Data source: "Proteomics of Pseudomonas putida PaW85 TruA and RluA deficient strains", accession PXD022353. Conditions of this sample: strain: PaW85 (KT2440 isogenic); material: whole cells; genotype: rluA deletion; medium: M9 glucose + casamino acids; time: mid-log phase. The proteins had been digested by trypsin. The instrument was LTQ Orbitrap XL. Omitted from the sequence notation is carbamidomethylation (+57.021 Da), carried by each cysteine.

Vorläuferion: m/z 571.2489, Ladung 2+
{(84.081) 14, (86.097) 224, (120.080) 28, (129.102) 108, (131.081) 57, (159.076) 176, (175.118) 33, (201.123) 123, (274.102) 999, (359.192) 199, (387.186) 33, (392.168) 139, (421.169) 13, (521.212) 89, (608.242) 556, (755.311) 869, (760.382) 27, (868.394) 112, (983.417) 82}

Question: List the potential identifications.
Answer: TGDIFSEGCR, probability 99%

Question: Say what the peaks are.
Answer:
274.102 b3+
755.311 y6+
608.242 y5+
86.097 imm(L/I)
359.192 a4+
159.076 b2+
392.168 y3+
868.394 y7+
521.212 y4+
983.417 y8+
131.081 a2+
387.186 b4+
175.118 y1+
120.080 imm(F)
421.169 internal-FSEG

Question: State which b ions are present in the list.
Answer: b2, b3 and b4.

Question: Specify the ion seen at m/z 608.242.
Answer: m/z 608.242 is identified as y5+, representing the last 5 residues (SEGCR), charge 1+.

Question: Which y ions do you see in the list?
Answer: y1, y3, y4, y5, y6, y7 and y8.